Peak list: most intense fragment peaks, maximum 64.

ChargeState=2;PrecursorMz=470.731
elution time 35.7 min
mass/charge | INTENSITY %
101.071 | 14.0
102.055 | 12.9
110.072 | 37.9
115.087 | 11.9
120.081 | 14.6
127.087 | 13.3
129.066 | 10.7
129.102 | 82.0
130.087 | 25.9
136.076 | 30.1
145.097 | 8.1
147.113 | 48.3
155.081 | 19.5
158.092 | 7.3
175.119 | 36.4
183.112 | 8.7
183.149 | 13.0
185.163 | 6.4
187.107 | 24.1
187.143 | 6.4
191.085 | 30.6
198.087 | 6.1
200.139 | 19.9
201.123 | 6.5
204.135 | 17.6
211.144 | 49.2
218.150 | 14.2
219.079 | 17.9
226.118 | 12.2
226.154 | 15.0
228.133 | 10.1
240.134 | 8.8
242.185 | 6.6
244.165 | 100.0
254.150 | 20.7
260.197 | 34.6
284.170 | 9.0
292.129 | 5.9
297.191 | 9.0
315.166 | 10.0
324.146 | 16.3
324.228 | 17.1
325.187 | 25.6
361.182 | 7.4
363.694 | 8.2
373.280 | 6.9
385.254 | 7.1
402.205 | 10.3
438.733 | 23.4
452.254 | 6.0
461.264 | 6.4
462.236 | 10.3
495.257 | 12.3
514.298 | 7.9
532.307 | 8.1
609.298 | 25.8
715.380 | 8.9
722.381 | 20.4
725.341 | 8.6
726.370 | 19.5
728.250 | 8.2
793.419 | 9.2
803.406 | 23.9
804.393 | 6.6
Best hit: M(ox)ALNYQGK
ID confidence: high
Molecular formula: C40H65N11O13S
Bonds covered: 6 of 7
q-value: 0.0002
Source protein: Phospholipid-transporting ATPase 11C (Atp11c, Q9QZW0)
Location: 270-277
Organism: Mus musculus
Peak annotations:
y1-18 129.102
y1 147.113
a2 191.085
immonium Y 136.076
y1-17 130.087
y5 609.298
y2-17 187.107
parent-64^2 438.733
y6 722.381
b2-64 155.081
b2 219.079
y2 204.135
immonium Q 101.071
y4 495.257
internal-ALNY 462.236
y3-17 315.166
y7 793.419

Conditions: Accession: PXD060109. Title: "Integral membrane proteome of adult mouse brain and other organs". The sample was sourced from Mus musculus. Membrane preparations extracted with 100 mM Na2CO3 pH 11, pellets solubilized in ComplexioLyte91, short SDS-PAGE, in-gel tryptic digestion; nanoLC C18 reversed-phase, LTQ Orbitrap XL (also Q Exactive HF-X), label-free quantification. Sample conditions: genotype: wild type; material: spleen; extract: integral membrane fraction (carbonate-extracted); time: adult. enzyme=trypsin.